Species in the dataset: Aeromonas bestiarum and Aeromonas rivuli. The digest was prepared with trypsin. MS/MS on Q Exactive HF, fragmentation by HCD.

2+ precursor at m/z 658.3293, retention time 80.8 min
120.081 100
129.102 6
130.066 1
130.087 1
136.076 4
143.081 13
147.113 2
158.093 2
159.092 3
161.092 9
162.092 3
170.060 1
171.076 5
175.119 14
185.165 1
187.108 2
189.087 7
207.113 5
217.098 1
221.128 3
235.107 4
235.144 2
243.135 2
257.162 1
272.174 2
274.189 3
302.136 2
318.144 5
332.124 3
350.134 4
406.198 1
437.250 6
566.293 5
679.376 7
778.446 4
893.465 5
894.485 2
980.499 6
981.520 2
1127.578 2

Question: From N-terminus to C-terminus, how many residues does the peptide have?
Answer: Residues: 11.

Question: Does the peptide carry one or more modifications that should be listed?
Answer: No modification to report.

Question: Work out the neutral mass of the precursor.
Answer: 1314.644 Da, obtained as 2 × (m/z − 1.00728).

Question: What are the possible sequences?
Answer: STFSDVLEYVR (0.99)

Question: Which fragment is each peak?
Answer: 175.119 y1, 274.189 y2, 437.250 y3, 566.293 y4, 679.376 y5, 778.446 y6, 893.465 y7, 980.499 y8, 1127.578 y9, 189.087 b2, 158.093 y1-17, 257.162 y2-17, 171.076 b2-18, 318.144 b3-18, 161.092 a2, 207.113 internal FS-28, 217.098 internal FS-18, 235.107 internal FS, 243.135 internal LE, 302.136 internal SDV, 332.124 internal FSD-18, 350.134 internal FSD, 406.198 internal LEY, 120.081 imm. F, 136.076 imm. Y

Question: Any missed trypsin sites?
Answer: Count: 0.

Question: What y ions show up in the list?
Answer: y1, y2, y3, y4, y5, y6, y7, y8 and y9.